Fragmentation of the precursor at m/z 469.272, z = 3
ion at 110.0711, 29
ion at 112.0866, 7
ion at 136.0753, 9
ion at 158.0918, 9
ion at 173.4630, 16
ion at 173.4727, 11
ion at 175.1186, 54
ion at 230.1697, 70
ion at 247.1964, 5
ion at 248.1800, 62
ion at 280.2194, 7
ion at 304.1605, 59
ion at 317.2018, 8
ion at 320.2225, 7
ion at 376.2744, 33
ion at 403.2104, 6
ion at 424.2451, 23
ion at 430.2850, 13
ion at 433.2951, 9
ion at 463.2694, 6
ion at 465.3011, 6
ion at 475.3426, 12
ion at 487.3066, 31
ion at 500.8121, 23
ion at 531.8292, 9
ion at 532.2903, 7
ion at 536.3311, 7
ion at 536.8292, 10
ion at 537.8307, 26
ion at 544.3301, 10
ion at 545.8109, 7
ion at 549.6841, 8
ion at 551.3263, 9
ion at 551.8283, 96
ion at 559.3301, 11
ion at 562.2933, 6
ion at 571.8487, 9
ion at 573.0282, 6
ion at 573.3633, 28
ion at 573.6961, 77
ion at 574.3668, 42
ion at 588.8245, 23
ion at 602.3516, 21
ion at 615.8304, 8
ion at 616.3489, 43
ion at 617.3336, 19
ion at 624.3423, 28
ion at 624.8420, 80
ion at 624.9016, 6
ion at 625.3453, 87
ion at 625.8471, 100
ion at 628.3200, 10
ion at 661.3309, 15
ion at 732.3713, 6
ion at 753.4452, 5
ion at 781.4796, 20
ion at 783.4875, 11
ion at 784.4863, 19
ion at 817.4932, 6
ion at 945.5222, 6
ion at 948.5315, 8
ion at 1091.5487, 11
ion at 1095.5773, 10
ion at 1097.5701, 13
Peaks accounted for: 175.1186 -> y1; 304.1605 -> y2; 424.2451 -> y5^2; 317.2018 -> b1; 430.2850 -> b2; 559.3301 -> b3; 616.3489 -> b4; 487.3066 -> b5^2; 551.8283 -> b6^2; 158.0918 -> y1-17; 463.2694 -> precursor-18^3; 544.3301 -> internal EGK(tmt); 112.0866 -> R-17 immonium; 230.1697 -> intact tag
Best match: (tmt)-SLEGK(tmt)EER (prob. 99%)
Molecular formula: C54[13C]8H106N14[15N]2O20
Intensity explained: 31%
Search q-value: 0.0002
Protein match: Mitochondrial import inner membrane translocase subunit TIM54 (CTHT_0034980, G0S6N2)
Protein positions: 156-163
Organism: Chaetomium thermophilum
Order not shown by the fragments: none

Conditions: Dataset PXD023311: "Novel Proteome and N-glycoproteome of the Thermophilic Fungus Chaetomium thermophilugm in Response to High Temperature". Sample origin: Thermochaetoides thermophila. Recorded for this sample: strain: CGMCC 3.17990; material: mycelium; medium: CCM medium; time: 3 days growth; temperature: 30, 50 and 55 °C mixed in one TMT set; fraction: 9. Enzymatic digestion was performed using trypsin. Acquisition details: instrument Q Exactive Plus, fragmentation HCD.